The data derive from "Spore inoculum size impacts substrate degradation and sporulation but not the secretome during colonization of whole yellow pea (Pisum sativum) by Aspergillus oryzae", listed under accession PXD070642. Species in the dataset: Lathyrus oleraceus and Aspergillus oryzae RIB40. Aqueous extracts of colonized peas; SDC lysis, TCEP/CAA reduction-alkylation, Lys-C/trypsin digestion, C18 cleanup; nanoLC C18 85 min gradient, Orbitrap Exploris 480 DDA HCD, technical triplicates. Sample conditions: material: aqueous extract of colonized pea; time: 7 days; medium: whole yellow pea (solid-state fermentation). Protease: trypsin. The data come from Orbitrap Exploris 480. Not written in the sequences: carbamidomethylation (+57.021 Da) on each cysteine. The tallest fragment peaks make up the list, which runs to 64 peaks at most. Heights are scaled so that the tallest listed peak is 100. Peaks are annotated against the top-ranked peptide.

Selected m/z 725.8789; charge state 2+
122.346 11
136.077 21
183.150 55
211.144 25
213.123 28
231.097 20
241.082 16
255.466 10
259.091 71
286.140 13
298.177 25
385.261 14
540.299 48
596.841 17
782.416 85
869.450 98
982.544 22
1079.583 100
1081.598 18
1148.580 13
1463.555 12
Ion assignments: 385.261 is y3 +PLR, 782.416 is y7, 869.450 is y8 +S, 982.544 is y9 +I, 1079.583 is y10 +P, 540.299 is y10++, 596.841 is y11++ +L, 259.091 is b2 +EE, 241.082 is b2-H2O, 231.097 is a2, 183.150 is int(LP-CO), 211.144 is int(LP), 298.177 is int(PIS)
Sequence: EELPISPEGNPLR
Reliability: 99%
Lower-ranked matches: n/a
Modified residues: none; Calculated monoisotopic mass: 1449.7464 Da; Intensity explained: 83%; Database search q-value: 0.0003; Protein: DNA, SC005 (AO090005001384, Q2UQ56); Protein positions: 313-325; Neutral mass: 1449.743 Da; Residues whose order the peaks leave open: P7-N10, P11-R13